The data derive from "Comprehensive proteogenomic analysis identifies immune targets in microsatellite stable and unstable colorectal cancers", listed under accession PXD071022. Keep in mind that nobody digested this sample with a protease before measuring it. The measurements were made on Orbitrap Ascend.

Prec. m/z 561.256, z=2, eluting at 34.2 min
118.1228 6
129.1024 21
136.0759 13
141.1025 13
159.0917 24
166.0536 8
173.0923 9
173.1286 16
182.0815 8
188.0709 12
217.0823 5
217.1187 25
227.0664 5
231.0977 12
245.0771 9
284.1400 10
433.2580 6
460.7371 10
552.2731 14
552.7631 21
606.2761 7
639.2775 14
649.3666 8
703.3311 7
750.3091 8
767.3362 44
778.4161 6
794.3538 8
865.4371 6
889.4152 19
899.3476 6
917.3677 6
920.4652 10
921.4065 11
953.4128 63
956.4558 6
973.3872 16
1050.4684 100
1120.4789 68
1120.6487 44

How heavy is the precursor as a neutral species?
In daltons, 1120.497, from (m/z − 1.00728) × 2.

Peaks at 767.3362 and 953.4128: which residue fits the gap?
Observed difference: 186.0766. Matching residue: tryptophan (W). Residue mass: 186.0793.

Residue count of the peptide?
Its length is 9 residues.

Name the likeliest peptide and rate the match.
{"APWQERSTM[Oxidation]": "99%"}

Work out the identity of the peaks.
[(166.0536, "y1+"), (639.2775, "y5+"), (767.3362, "y6+"), (953.4128, "y7+"), (1050.4684, "y8+"), (956.4558, "b8+"), (750.3091, "y6-NH3+"), (889.4152, "y7-CH4SO+"), (141.1025, "a2+"), (159.0917, "immonium W")]

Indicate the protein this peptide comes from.
Gasdermin-D (GSDMD, P57764), residues 413 to 421.